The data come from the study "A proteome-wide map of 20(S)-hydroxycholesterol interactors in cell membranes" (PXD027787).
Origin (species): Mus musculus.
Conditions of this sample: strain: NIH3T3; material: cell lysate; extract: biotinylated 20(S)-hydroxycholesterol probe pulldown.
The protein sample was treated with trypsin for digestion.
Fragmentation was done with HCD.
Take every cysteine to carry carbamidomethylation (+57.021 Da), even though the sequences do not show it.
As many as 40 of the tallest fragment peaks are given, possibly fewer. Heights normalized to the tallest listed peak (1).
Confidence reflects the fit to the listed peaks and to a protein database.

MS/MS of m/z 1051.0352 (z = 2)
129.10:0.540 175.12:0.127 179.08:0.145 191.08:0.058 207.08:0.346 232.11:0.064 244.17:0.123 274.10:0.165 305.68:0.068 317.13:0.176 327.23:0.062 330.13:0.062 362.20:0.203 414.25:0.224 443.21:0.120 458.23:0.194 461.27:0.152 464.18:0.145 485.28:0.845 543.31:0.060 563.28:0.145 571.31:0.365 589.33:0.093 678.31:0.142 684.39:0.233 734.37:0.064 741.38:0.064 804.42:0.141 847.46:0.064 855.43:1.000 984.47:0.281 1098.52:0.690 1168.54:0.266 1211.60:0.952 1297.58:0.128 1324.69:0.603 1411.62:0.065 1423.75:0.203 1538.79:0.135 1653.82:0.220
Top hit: [Carbamyl]-YIKDDVILNEPSADAPAAR [0.85] or anything else [0.15]
Chemical formula: C91H145N25O32
Calculated monoisotopic mass: 2100.0487 Da
Precursor mass error: +3.4 ppm
Matched intensity: 68%
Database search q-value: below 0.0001
Species: Mus musculus
Neutral mass: 2100.056 Da
Fragment matches:
y1+: 175.12
a1+: 179.08
b1+: 207.08
internal SAD: 274.10
internal DDV: 330.13
y4+: 414.25
internal DDVI: 443.21
internal KDDV: 458.23
y5+: 485.28
b4+: 563.28
b5+: 678.31
y9+: 855.43
y10+: 984.47
y11+: 1098.52
y12+: 1211.60
y13+: 1324.69
y14+: 1423.75
y15+: 1538.79
y16+: 1653.82